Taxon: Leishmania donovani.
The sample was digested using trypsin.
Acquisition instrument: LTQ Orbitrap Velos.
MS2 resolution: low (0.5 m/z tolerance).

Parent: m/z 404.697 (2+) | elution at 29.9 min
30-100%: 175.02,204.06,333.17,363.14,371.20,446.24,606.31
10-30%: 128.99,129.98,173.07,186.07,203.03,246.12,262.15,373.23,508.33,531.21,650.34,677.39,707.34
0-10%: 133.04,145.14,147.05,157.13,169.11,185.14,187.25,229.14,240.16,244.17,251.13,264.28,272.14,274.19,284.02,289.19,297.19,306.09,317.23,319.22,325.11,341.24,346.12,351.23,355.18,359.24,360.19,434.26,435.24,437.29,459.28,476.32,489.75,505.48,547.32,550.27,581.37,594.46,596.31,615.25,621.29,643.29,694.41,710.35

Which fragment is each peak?
* 262.15 = y2 +SR
* 333.17 = y3 +A
* 446.24 = y4 +I
* 606.31 = y5 +C[Carbamidomethyl]
* 677.39 = y6 +A
* 203.03 = b2 +MA
* 363.14 = b3 +C[Carbamidomethyl]
* 476.32 = b4 +I
* 547.32 = b5 +A
* 157.13 = y1-H2O
* 244.17 = y2-H2O
* 185.14 = b2-H2O
* 186.07 = b2-NH3
* 175.02 = y1 or a2

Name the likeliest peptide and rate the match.
MAC[Carbamidomethyl]IASR (99%)